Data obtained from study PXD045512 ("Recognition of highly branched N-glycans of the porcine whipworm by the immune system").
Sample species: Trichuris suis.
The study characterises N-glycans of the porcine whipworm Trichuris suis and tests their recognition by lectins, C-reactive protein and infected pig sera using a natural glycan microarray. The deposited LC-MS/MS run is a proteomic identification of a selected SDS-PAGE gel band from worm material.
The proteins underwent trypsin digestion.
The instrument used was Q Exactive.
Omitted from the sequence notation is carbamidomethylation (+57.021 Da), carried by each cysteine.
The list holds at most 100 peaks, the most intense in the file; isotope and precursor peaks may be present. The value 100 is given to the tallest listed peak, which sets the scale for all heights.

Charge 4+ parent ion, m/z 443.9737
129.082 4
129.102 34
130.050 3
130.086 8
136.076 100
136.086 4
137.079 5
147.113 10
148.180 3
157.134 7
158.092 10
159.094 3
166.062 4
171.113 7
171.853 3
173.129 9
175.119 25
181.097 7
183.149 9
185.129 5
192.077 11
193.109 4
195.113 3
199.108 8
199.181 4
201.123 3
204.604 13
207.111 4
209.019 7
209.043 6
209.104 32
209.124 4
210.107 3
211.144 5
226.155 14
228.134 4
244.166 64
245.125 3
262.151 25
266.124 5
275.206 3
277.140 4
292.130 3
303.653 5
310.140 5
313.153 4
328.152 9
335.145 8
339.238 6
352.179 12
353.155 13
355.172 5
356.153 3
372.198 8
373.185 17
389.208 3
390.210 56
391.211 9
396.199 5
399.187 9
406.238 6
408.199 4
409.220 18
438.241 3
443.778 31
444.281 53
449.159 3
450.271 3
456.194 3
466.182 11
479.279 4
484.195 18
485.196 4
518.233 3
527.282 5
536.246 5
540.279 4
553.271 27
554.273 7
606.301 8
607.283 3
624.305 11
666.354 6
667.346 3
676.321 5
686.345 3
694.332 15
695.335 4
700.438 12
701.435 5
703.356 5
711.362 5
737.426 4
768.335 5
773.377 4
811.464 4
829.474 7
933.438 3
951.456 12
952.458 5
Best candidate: AHGSMPIKPTEAYQSR [0.99]
PTMs: none
Molecular formula: C76H121N23O24S
Calculated monoisotopic mass: 1771.8676 Da
Mass error: -1.0 ppm
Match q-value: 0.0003
Neutral mass: 1771.866 Da
Peaks accounted for: 136.076 -> Y immonium | 137.079 -> Y immonium isotope | 158.092 -> y1-NH3 | 159.094 -> y1-NH3 isotope | 171.113 -> int(PT-CO) | 175.119 -> y1 | 181.097 -> int(PT-H2O) | 183.149 -> int(PI-CO) | 199.108 -> int(PT) | 209.104 -> b2 | 210.107 -> b2 isotope | 211.144 -> int(PI) | 226.155 -> int(KP) | 245.125 -> y2-NH3 | 262.151 -> y2 | 266.124 -> b3 | 277.140 -> y4(2+) | 292.130 -> int(YQ) | 303.653 -> y5-H2O(2+) | 310.140 -> int(PTE-H2O) | 328.152 -> int(PTE) | 335.145 -> b4-H2O | 339.238 -> int(PIK) | 353.155 -> b4 | 372.198 -> y3-H2O | 373.185 -> y3-NH3 | 390.210 -> y3 | 391.211 -> y3 isotope | 399.187 -> int(PTEA) | 466.182 -> b5-H2O | 484.195 -> b5 | 485.196 -> b5 isotope | 536.246 -> y4-NH3 | 540.279 -> y9(2+) | 553.271 -> y4 | 554.273 -> y4 isotope | 606.301 -> y5-H2O | 607.283 -> y5-NH3 | 624.305 -> y5 | 676.321 -> b7-H2O | 694.332 -> b7 | 695.335 -> b7 isotope | 933.438 -> y8-H2O | 951.456 -> y8 | 952.458 -> y8 isotope